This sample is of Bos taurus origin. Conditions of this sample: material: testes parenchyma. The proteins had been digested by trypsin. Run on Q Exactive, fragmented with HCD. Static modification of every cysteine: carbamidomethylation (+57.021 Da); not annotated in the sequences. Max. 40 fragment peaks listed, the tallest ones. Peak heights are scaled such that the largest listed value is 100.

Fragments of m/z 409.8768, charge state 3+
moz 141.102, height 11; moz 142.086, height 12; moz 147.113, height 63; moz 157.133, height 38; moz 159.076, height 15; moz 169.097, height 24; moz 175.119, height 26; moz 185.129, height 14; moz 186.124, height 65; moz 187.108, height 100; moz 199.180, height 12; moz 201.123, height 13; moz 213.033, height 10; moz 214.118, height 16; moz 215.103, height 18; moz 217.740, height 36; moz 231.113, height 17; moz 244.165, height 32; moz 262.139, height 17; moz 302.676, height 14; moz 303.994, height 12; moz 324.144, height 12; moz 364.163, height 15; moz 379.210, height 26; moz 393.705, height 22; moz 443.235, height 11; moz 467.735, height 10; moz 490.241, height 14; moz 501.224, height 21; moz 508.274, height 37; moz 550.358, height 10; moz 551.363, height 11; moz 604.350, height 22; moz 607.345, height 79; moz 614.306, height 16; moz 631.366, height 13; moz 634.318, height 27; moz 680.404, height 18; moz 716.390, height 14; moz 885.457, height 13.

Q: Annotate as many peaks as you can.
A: y1 at 147.113; a2 at 187.108; b2 at 215.103; y3 at 364.163; y8 2+ at 443.235; b6 at 501.224; b7 at 614.306; y8 at 885.457

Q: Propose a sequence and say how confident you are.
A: DVGAGTLLHGCK (99%)

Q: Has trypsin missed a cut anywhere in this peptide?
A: Count: 0.